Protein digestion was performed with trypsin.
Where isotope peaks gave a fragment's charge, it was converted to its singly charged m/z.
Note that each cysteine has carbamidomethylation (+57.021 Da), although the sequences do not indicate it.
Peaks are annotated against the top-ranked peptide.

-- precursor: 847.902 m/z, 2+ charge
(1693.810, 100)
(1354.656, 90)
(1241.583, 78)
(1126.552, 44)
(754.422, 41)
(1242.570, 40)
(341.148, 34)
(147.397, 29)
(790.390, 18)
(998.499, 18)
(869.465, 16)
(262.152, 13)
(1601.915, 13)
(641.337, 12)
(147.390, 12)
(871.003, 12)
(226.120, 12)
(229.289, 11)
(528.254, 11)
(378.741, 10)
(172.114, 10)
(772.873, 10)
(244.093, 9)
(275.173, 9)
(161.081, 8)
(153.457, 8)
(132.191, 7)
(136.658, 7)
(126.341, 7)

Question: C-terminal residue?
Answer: Arginine [R].

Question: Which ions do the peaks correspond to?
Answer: 1354.656 = y11 | 1241.583 = y10 | 1126.552 = y9 | 754.422 = y6 | 341.148 = b3 | 790.390 = y13^2 | 998.499 = y8 | 262.152 = y2 | 641.337 = y5 | 226.120 = int(PQ) | 528.254 = y4 | 244.093 = int(DQ)

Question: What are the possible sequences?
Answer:
#1 DPQLDQEDLLEHSR | 0.99

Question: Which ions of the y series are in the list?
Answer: y2, y4, y5, y6, y8, y9, y10, y11 and y13.

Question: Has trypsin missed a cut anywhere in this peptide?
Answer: No missed cleavages.